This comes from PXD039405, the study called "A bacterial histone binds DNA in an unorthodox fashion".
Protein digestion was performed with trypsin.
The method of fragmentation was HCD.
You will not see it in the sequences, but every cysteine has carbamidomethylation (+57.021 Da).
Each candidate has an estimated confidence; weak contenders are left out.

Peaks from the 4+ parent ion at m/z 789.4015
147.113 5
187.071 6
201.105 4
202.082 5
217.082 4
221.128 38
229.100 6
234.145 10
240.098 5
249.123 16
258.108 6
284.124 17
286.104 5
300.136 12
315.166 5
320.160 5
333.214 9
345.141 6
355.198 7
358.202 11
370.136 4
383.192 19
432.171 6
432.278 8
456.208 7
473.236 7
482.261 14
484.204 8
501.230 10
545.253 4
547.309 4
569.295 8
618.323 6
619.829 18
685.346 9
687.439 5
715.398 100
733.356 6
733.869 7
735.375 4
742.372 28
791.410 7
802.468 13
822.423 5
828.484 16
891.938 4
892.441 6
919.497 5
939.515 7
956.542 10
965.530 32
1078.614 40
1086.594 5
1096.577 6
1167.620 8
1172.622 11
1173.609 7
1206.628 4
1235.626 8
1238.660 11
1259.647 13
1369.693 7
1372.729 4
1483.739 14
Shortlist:
1. TFAQDVALHIAAMNPMAISSEQIPADVVSK (confidence 99%)
PTMs: none
Chemical formula: C138H224N36O44S2
Monoisotopic mass: 3153.5839 Da
Explained intensity: 70%
Protein: Elongation factor Ts (tsf, P61331)
Precursor neutral mass: 3153.577 Da
Residues the ladder does not order: T1-F2, Q4-A7, L8-I10, P15-A17, S20-E21, P24-A25
Peak identities:
147.113  y1
187.071  int. AD
201.105  int. PM-CO
217.082  int. SE
221.128  a2
229.100  int. PM
234.145  y2
240.098  int. EQ-H2O
249.123  b2
258.108  int. EQ
284.124  int. PAD
300.136  int. PMA
320.160  b3
333.214  y3
345.141  int. SEQ
358.202  y7++
383.192  int. PADV
432.171  int. SSEQ
432.278  y4
482.261  int. PADVV
547.309  y5
569.295  int. PADVVS
619.829  b12++
685.346  b13++
715.398  y7
733.356  b7
742.372  b14++
828.484  y8
891.938  b17++
892.441  b17++ iso1
939.515  y9-NH3
956.542  y9
1096.577  b10
1167.620  b11
1172.622  y11
1238.660  b12
1259.647  y12
1369.693  b13
1372.729  y13
1483.739  b14